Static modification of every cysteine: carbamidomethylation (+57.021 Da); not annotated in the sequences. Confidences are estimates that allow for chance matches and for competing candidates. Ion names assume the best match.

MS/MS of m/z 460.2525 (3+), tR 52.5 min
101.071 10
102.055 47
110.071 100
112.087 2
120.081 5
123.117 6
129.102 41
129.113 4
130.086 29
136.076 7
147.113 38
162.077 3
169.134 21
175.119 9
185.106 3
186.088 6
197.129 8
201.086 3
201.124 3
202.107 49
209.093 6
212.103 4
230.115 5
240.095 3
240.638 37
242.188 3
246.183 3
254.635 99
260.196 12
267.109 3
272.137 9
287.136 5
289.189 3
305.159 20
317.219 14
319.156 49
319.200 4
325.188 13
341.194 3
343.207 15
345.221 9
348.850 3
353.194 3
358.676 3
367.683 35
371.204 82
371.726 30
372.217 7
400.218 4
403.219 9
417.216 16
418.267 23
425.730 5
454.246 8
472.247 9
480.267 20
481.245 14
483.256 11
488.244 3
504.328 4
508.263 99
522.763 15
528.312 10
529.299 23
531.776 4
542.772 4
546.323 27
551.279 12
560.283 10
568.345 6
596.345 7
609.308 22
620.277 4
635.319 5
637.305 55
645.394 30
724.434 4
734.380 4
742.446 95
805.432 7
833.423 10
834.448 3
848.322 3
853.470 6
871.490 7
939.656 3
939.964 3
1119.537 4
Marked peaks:
* 101.071 = Imm-Q
* 102.055 = Imm-E
* 110.071 = Imm-H
* 112.087 = Imm-R-17
* 129.102 = y1-18
* 129.113 = Imm-R
* 130.086 = y1-17
* 147.113 = y1
* 169.134 = PV-28 internal
* 185.106 = b1
* 197.129 = PV internal
* 201.124 = y4-17^2
* 212.103 = QT-18 internal
* 230.115 = QT internal
* 242.188 = y2-18
* 254.635 = b4^2
* 260.196 = y2
* 267.109 = HE internal
* 272.137 = b2
* 287.136 = QTG internal
* 317.219 = y3
* 319.156 = b5^2
* 325.188 = PVQ internal
* 343.207 = a3
* 353.194 = b3-18
* 358.676 = b6-18^2
* 367.683 = b6^2
* 371.204 = b3
* 371.726 = y7^2
* 400.218 = QTGL internal
* 417.216 = b7^2
* 418.267 = y4
* 454.246 = parent-18^3
* 472.247 = b8-18^2
* 480.267 = a4
* 481.245 = b8^2
* 483.256 = PVQTG internal
* 508.263 = b4
* 522.763 = b9-18^2
* 528.312 = y5-18
* 529.299 = y5-17
* 531.776 = b9^2
* 546.323 = y5
* 551.279 = b10-18^2
* 560.283 = b10^2
* 596.345 = PVQTGL internal
* 609.308 = a5
* 620.277 = b5-17
* 637.305 = b5
* 645.394 = y6
* 724.434 = y7-18
* 742.446 = y7
* 805.432 = a7
* 833.423 = b7
* 853.470 = y8-18
* 871.490 = y8
Sequence: (+27.99)-RSVHEPVQTGLK
Posterior probability: 85%
PTMs: formylation on the N-terminus | Formula: C59H99N19O19 | Monoisotopic mass: 1377.7365 Da | Error: -0.6 ppm | Matched intensity: 84% | Cleavages seen: 11 of 11 | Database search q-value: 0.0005 | Source protein: ATP synthase subunit alpha, mitochondrial (ATP1, P07251) | Position in protein: 177-188 | Organism: Saccharomyces cerevisiae | Neutral mass: 1377.736 Da | Order not fixed by the main ion series: none

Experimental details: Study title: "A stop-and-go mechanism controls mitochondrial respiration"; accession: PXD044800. The sample was obtained from Saccharomyces cerevisiae. Conditions of this sample: material: mitochondria. Enzyme: trypsin. The mass spectrometer was Orbitrap Exploris 480.